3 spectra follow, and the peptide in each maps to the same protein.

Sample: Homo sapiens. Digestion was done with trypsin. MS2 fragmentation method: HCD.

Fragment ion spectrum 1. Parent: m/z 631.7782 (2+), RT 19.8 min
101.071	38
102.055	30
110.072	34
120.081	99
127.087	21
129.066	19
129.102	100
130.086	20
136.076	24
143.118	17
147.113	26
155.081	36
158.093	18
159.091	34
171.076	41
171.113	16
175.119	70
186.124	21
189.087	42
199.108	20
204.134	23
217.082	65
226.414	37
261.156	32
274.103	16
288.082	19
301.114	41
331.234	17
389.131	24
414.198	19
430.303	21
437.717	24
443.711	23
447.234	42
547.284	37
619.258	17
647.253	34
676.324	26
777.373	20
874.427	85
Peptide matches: {"TDGDPTEGVTDR": "99%"}
Interpreted peaks:
874.43	y8
175.12	y1
217.08	b2
189.09	a2
547.28	y5
102.06	E immonium
676.32	y6
389.13	b4
437.72	y8^2
777.37	y7
288.08	internal DGD
158.09	y1-17
274.10	b3

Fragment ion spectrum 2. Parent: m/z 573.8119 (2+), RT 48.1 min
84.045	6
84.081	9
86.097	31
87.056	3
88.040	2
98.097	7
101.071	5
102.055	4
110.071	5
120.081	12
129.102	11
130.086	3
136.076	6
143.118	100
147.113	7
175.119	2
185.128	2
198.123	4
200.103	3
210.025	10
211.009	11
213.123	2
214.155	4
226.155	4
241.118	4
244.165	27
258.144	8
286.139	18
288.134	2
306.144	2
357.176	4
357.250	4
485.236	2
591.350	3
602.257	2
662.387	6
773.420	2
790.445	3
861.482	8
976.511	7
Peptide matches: {"[+57.0215]-LDAQASFLPK": "85%"}
Interpreted peaks:
143.12	a1
86.10	L/I immonium
244.17	y2
286.14	b2
120.08	F immonium
129.10	y1-18
84.08	K-17 immonium
861.48	y8
258.14	a2
147.11	y1
976.51	y9
662.39	y6
84.05	Q-17 immonium
101.07	Q immonium
357.18	b3
226.16	y2-18
357.25	y3
591.35	y5
790.45	y7
130.09	y1-17
200.10	internal AQ
288.13	internal ASF-18
485.24	b4
306.14	internal ASF
88.04	D immonium
773.42	y7-17

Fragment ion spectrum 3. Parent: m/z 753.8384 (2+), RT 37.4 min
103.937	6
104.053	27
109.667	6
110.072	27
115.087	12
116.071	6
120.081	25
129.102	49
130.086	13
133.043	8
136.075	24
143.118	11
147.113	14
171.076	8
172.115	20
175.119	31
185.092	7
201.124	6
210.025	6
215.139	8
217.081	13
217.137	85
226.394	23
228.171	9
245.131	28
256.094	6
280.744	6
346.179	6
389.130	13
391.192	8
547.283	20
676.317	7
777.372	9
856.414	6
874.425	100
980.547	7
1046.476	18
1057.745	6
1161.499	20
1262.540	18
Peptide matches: {"MLTDGDPTEGVTDR": "99%"}
Interpreted peaks:
874.43	y8
217.14	a2
175.12	y1
245.13	b2
104.05	M immonium
547.28	y5
1161.50	y11
1262.54	y12
1046.48	y10
389.13	internal TDGD
217.08	internal TD
777.37	y7
215.14	internal LT
391.19	y3
346.18	b3
856.41	y8-18
201.12	internal VT

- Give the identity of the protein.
  Inter-alpha-trypsin inhibitor heavy chain H1 (ITIH1, P19827).

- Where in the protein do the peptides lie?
  LDAQASFLPK (205-214), MLTDGDPTEGVTDR (400-413), TDGDPTEGVTDR (402-413).

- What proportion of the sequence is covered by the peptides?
  3%, that is 24 of 911 residues.